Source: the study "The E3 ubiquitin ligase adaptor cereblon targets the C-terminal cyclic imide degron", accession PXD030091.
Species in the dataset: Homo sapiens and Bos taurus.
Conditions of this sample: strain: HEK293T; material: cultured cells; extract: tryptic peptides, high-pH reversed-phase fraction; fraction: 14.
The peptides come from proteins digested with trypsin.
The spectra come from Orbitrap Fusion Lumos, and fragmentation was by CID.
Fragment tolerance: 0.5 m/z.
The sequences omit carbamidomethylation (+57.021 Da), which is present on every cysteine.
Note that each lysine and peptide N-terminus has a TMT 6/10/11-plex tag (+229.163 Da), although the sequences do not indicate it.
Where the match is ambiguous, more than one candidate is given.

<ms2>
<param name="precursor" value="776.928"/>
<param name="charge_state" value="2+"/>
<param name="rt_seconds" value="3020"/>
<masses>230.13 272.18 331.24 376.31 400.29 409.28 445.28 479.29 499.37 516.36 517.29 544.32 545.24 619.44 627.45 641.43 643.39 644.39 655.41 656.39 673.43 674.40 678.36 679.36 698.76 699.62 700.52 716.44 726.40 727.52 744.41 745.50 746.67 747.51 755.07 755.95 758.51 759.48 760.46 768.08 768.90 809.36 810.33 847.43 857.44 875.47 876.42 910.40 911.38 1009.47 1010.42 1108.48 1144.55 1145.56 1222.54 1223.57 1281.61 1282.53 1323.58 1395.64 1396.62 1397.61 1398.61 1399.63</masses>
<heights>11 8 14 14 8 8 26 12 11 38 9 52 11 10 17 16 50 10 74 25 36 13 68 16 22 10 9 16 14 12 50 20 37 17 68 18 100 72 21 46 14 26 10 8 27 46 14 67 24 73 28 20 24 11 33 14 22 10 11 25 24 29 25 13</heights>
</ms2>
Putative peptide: TNVVTMPTAHPR (high)
Molecular formula: C64[13C]4H114N19[15N]O19S; Theoretical neutral mass: 1551.8394 Da; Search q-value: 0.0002; Protein: Treacle protein (TCOF1, Q13428); Order not shown by the fragments: P7-A9, P11-R12
Annotation:
272.18: y2
409.28: y3
678.36: y6
809.36: y7
910.40: y8
1009.47: y9
1108.48: y10
1222.54: y11
331.24: b1
445.28: b2
544.32: b3
643.39: b4
744.41: b5
875.47: b6
1144.55: b9
1281.61: b10
641.43: b10(2+)
726.40: b5-H2O
857.44: b6-H2O
516.36: a3
716.44: a5
847.43: a6
768.08: precursor-H2O(2+)
545.24: b3 13C
644.39: b4 13C
679.36: y6 13C
745.50: b5 13C
810.33: y7 13C
876.42: b6 13C
911.38: y8 13C
1010.42: y9 13C
1145.56: b9 13C
1223.57: y11 13C
1282.53: b10 13C